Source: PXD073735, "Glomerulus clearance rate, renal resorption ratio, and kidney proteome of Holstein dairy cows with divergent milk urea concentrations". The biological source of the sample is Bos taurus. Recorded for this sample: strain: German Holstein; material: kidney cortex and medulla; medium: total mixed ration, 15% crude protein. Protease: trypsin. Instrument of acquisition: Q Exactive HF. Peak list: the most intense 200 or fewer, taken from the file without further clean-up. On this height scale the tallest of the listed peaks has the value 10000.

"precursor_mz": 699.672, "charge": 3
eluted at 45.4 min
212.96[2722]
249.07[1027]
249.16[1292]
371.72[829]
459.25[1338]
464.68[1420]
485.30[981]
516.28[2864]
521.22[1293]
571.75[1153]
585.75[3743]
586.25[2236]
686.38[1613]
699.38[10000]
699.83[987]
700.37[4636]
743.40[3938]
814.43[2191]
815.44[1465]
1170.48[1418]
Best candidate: YIM(ox)DHHDIEIAGGLGPSAGK - 0.90
Formula: C91H141N25O30S; Intensity explained: 50%; Cleavages seen: 8 of 19
Annotated peaks: 249.16 is a2, 459.25 is y5, 464.68 is b7^2+, 516.28 is y6, 521.22 is b8^2+, 585.75 is b9^2+, 586.25 is b9^2+ isotope, 686.38 is y8, 743.40 is y9, 814.43 is y10, 1170.48 is b9